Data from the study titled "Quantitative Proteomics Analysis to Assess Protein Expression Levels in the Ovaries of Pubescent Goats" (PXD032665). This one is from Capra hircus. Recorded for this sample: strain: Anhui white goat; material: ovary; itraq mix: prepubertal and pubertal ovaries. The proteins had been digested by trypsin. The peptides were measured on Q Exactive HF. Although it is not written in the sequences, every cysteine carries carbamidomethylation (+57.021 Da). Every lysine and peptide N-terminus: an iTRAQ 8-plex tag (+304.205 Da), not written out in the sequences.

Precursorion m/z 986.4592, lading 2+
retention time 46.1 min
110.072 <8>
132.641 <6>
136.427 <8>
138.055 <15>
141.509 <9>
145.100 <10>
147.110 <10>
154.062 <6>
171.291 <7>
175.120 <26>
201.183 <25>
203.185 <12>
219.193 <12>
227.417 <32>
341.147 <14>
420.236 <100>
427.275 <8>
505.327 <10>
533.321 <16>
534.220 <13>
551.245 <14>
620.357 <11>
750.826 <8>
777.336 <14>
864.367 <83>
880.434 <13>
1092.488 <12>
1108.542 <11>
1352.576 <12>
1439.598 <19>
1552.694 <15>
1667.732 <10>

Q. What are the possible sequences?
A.
- DISMEIDSPENMMR [99%]

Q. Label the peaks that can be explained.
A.
- y1, 175.12
- y4, 551.25
- y6, 777.34
- y7, 864.37
- y9, 1092.49
- y11, 1352.58
- y12, 1439.60
- y13, 1552.69
- b1, 420.24
- b2, 533.32
- b3, 620.36
- b5, 880.43
- b7, 1108.54
- y4-NH3, 534.22
- a2, 505.33
- PEN internal, 341.15

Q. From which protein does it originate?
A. Coiled-coil domain containing 6 (A0A8C2XVZ0), residues 330 to 343 (other genes whose proteins hold it: 3).

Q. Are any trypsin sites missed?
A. There are none.

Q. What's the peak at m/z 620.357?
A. What appears at m/z 620.357 is b3, namely the first 3 residues (DIS), charge 1+.